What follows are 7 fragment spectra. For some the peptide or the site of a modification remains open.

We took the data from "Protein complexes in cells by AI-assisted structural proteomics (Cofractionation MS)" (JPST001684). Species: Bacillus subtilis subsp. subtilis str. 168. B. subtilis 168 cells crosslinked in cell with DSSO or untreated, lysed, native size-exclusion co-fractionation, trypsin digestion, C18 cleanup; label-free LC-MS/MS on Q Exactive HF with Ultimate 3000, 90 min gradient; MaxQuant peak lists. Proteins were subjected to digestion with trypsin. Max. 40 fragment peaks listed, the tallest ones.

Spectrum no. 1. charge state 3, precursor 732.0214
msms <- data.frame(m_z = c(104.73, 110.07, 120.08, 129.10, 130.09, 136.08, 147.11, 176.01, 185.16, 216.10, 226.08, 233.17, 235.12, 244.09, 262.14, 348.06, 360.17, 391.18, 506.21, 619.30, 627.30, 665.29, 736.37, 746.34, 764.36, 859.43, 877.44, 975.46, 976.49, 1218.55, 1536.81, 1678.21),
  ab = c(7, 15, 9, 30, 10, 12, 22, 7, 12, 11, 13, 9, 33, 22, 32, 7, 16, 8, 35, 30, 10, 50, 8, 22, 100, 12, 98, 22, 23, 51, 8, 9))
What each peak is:
110.07: imm H
129.10: y1-18
130.09: y1-17
147.11: y1
216.10: int. NE-28
226.08: int. NE-18
235.12: b2
244.09: int. NE
262.14: y2
360.17: b3-18
391.18: y3
506.21: y4
619.30: y5
627.30: int. PE(+14.02)TGEV
665.29: b6
746.34: b7-18
764.36: b7
859.43: b8-18
877.44: b8
975.46: y8
1218.55: y10
Proposed peptide: HPE(+14.02)TGEVLVNENELIDEDK (confidence 70%) / HPETGE(+14.02)VLVNENELIDEDK (confidence 20%)
The peaks do not settle the modification site.
Protein match: DNA-directed RNA polymerase subunit beta' (rpoC, P37871) | Precursor neutral mass: 2193.042 Da

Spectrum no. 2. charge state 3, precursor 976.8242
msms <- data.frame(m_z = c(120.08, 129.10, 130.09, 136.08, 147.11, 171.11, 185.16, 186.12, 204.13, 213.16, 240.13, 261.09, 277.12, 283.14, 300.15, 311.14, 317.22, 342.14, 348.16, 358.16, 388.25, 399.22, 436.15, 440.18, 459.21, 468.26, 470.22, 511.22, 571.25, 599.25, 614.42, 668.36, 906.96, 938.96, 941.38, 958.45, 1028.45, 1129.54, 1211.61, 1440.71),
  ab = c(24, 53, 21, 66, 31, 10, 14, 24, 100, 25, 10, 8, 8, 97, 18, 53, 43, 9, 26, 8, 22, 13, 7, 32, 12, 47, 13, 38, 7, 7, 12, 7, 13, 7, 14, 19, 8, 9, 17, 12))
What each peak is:
120.08: imm F
129.10: y1-18
130.09: y1-17
136.08: imm Y
147.11: y1
171.11: int. LG
186.12: y2-18
204.13: y2
277.12: int. FE
283.14: a2
300.15: int. GLE
311.14: b2
317.22: y3
348.16: int. FEA
358.16: int. EDI
388.25: y4
440.18: b3
511.22: b4
614.42: y6
906.96: y17-64(2+)
938.96: y17(2+)
Proposed peptide: YFEALGLEKPM(+15.99)PEDGYRGEDIIAIGK isolated at M+1 (confidence 85%)
Cleavages seen: 9 of 25 | Protein match: Arginine--tRNA ligase (argS, P46906) | Precursor neutral mass: 2927.451 Da (M+1 peak)

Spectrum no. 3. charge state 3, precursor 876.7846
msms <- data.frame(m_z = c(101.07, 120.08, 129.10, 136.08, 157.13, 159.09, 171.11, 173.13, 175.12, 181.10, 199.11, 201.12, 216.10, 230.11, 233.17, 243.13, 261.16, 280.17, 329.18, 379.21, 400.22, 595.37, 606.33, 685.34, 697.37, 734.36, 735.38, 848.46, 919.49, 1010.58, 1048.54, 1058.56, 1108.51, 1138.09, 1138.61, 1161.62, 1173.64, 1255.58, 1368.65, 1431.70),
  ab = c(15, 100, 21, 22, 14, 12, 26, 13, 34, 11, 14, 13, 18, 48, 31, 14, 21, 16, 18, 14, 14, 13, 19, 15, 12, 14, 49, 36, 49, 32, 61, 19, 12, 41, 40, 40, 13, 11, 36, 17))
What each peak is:
120.08: imm F
159.09: imm W
171.11: int. LG
175.12: y1
233.17: a2
243.13: int. IE
261.16: b2
379.21: y3
606.33: y5
697.37: b6
734.36: b12(2+)
735.38: y6
848.46: y7
919.49: y8
1048.54: y9
1161.62: y10
1368.65: b11
Proposed peptide: IFVEAHPW(+31.99)IENVLEAIENLGFR (confidence 80%)
Precursor neutral mass: 2627.332 Da

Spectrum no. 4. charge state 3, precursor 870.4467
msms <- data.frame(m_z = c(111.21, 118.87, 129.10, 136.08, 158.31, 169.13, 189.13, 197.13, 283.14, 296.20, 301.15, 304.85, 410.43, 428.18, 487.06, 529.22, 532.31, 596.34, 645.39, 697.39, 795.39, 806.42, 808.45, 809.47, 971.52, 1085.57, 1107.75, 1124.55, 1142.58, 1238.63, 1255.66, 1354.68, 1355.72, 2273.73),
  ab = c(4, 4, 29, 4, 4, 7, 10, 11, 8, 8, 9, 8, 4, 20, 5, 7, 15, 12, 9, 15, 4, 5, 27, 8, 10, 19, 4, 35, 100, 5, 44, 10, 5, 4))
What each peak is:
136.08: imm Y
169.13: int. PV-28
189.13: y1
197.13: int. PV
283.14: b3-18
296.20: int. PVV
301.15: b3
428.18: int. PSQD
532.31: y4
596.34: b6
645.39: y5
697.39: b7
808.45: y6
971.52: y7
1085.57: y8
1124.55: b11
1142.58: y9
1238.63: y10-17
1255.66: y10
1354.68: b13
Proposed peptide: DGKPVVTPSQDMVLGNYYLTLER(+14.02) (confidence 55%) / DGKPVVTPSQDMVLGNYYLTLE(+14.02)R (confidence 35%)
The peaks do not settle the modification site.
Protein match: DNA-directed RNA polymerase subunit beta' (rpoC, P37871) | Precursor neutral mass: 2608.318 Da

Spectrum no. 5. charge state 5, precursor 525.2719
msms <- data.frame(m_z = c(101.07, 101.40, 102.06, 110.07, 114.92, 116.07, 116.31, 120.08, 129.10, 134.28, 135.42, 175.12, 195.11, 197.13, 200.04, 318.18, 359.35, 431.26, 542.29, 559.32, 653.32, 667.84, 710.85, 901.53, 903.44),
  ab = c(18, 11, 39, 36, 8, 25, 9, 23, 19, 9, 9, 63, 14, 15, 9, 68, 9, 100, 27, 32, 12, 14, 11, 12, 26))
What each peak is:
101.07: imm Q
102.06: imm E
110.07: imm H
120.08: imm F
175.12: y1
318.18: y2
431.26: y3
542.29: y4-17
559.32: y4
667.84: b11(2+)
903.44: b7
Proposed peptide: LRFDFSHFGQVTKEELEQIE(+14.02)R (confidence 40%)
Precursor neutral mass: 2621.323 Da

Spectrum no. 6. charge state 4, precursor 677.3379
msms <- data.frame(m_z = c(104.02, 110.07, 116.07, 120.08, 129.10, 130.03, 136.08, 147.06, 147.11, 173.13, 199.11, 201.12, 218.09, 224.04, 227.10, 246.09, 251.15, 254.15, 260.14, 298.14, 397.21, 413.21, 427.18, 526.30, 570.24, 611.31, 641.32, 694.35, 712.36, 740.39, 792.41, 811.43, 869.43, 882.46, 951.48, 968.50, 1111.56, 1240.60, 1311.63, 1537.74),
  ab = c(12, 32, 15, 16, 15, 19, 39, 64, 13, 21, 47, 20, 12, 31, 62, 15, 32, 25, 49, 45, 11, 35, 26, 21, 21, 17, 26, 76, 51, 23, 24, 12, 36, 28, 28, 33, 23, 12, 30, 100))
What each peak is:
110.07: imm H
129.10: y1-18
147.11: y1
173.13: int. TV-28
199.11: int. PE-28
201.12: int. TV
218.09: int. AC[+71.0371]-28
227.10: int. PE
246.09: int. AC[+71.0371]
251.15: b2
298.14: int. PEA
397.21: b8-18(2+)
413.21: y3
427.18: int. PEAE
526.30: y4
570.24: int. PEAEE[+14.0157]
611.31: b6
641.32: y5
694.35: b7-18
712.36: b7
740.39: y6
811.43: b8
869.43: y7
882.46: b9
951.48: y8-17
968.50: y8
1111.56: y9
1240.60: y10
1311.63: y11
1537.74: y13
Proposed peptide: IHTSTATVAC[+71.0371]LPEAEE[+14.0157]VEVDIHEK (confidence 35%)
Precursor neutral mass: 2705.322 Da

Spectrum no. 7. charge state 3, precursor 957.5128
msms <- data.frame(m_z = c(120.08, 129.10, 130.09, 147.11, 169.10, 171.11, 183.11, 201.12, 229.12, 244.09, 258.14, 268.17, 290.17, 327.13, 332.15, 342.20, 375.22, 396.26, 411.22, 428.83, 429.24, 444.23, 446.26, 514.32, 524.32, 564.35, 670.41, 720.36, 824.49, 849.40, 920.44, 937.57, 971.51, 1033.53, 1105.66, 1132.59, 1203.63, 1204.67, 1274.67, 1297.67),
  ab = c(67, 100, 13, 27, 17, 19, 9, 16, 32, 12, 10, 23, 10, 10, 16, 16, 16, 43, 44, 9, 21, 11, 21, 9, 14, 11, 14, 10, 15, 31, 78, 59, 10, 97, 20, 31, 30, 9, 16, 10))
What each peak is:
120.08: imm F
129.10: y1-18
130.09: y1-17
147.11: y1
169.10: int. PA
171.11: int. GL
201.12: a2
229.12: b2
244.09: int. QD
258.14: y2-18
268.17: int. PGL
342.20: b3
375.22: y3
396.26: int. LKPG
411.22: b4-18
429.24: b4
444.23: int. PAFQ
446.26: y4
524.32: b5-18
670.41: b6
720.36: y6
824.49: b8
849.40: y7
920.44: y8
937.57: b9
1033.53: y9
1105.66: b11
1132.59: y10
1203.63: y11
1274.67: y12
Proposed peptide: IDLSLKPGLPAFQDTAAVLAEE(+14.02)MAVEK (confidence 80%) / IDLSLKPGLPAFQDTAAVLAE(+14.02)EMAVEK (confidence 10%)
The peaks do not settle the modification site.
Protein match: D-ribose pyranase (rbsD, P36946) | Precursor neutral mass: 2869.517 Da